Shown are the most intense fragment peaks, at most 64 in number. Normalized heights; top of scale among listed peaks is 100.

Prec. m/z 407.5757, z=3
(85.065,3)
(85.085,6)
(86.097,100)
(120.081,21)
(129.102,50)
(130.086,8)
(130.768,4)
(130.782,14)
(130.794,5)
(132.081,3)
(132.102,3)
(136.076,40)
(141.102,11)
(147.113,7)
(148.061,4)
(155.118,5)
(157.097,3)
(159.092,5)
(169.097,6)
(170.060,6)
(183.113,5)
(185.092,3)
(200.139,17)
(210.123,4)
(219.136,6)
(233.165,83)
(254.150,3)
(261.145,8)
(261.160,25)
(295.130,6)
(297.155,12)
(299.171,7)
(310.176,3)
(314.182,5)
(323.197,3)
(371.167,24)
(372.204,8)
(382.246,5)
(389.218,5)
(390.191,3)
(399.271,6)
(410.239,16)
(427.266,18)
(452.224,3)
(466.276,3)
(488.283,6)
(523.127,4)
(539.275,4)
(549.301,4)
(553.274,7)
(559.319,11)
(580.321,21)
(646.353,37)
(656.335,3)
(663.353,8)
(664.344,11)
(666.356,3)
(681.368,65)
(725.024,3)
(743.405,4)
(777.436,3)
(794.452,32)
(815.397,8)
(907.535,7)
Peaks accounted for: 86.097 imm L/I; 129.102 y1-H2O; 130.086 y1-NH3; 136.076 imm Y; 147.113 y1; 183.113 b2-NH3; 200.139 b2; 297.155 b3-NH3; 299.171 internal ANI; 310.176 y2; 314.182 b3; 389.218 y6-NH3(2+); 399.271 a4; 410.239 b4-NH3; 427.266 b4; 466.276 y3; 580.321 y4; 663.353 y5-H2O; 664.344 y5-NH3; 681.368 y5; 794.452 y6; 907.535 y7
Peptide candidates:
#1 KANILTNRYK (confidence 0.99)
Mods: none; Matched intensity: 54%; Bonds covered: 8 of 9; Organism: Homo sapiens; Neutral mass: 1219.705 Da; Order not shown by the fragments: K1-A2

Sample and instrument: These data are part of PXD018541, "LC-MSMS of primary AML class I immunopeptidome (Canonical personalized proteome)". The sample was sourced from Homo sapiens. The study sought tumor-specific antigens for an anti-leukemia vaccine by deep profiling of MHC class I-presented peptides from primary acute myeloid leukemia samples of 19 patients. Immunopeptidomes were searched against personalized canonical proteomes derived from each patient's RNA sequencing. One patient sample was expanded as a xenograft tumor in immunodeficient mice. Experimental condition: material: leukemic blasts; clinical group: acute myeloid leukemia; extract: MHC class I peptides. Measurement was carried out with no protease digestion. The data come from Q Exactive HF.